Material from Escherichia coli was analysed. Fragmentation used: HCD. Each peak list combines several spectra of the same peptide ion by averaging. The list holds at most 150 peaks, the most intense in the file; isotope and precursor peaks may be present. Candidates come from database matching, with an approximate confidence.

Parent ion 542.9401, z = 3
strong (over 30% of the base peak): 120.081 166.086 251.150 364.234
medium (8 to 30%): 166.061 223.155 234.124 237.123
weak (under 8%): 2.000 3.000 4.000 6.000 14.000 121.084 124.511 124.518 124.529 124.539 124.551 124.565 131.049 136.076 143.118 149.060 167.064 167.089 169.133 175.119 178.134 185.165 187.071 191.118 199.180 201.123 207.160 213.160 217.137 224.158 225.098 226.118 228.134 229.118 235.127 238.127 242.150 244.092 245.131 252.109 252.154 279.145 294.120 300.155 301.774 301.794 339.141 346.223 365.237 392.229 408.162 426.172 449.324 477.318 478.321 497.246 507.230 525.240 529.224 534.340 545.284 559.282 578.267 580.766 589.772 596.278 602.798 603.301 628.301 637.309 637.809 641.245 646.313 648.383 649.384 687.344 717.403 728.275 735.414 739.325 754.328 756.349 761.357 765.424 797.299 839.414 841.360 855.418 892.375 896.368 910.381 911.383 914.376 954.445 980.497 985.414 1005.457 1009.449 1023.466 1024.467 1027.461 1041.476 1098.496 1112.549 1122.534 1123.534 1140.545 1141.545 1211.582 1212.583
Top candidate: IHLLGNSMGGHSSVAF - 99%
Mods: none | Elemental formula: C71H111N21O21S | Theoretical neutral mass: 1625.7984 Da | Share of listed intensity explained: 66% | Bonds covered: 13 of 15 | Protein match: 2-hydroxy-6-oxononadienedioate/2-hydroxy-6-oxononatrienedioate hydrolase (mhpC, P77044) | Position in protein: 108-123 | Taxon: Escherichia coli
Fragment ions:
ion	m/z
y1	166.09
y2	237.12
y8	761.36
b2	251.15
b3	364.23
b4	477.32
b5	534.34
b6	648.38
b7	735.41
b10	980.50
b11(2+)	559.28
b12(2+)	602.80
b13(2+)	646.31
b3-18	346.22
b7-18	717.40
b13-18(2+)	637.31
a2	223.16
a4	449.32
internal-HS	225.10
internal-GGH	252.11
internal-GGHS	339.14
immonium F	120.08
immonium F+i	121.08
y1+i	167.09
a2+i	224.16
y2+i	238.13
b2+i	252.15
b3+i	365.24
b4+i	478.32
b12(2+)+i	603.30
b13-18(2+)+i	637.81
b6+i	649.38